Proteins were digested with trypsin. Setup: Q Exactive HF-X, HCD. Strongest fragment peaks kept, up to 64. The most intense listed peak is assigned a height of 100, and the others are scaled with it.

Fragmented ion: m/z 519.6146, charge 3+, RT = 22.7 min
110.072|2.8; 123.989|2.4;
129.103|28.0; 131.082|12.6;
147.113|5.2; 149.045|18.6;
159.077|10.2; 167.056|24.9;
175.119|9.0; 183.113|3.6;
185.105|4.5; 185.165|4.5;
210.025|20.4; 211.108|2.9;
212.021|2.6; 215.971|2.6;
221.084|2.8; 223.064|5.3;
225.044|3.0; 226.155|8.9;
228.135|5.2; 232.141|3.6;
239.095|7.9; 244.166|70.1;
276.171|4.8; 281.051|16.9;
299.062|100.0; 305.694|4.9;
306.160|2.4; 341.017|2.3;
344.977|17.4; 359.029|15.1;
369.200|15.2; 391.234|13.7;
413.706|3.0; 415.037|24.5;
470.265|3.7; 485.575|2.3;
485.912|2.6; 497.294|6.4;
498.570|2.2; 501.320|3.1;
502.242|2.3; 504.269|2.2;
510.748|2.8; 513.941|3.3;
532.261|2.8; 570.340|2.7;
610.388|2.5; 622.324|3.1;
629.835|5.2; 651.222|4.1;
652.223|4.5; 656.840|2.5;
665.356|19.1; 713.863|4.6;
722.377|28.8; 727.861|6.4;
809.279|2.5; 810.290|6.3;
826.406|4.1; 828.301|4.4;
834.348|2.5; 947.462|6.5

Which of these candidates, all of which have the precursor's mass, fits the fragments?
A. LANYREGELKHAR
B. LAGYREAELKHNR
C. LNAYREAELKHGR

Choice C (LNAYREAELKHGR). In terms of matched b and y ions, the counts are 3 for A, 2 for B and 11 for C.

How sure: 99%
Interpreted peaks:
ion	m/z
imm(H)	110.072
y1	175.119
y3^2+	185.105
b2-17	211.108
b2	228.135
y2	232.141
y5^2+	305.694
y3	369.200
y4	497.294
precursor-17^3+	513.941
y10^2+	629.835
y11-17^2+	656.840
y11^2+	665.356
y12-17^2+	713.863
y12^2+	722.377
b8	947.462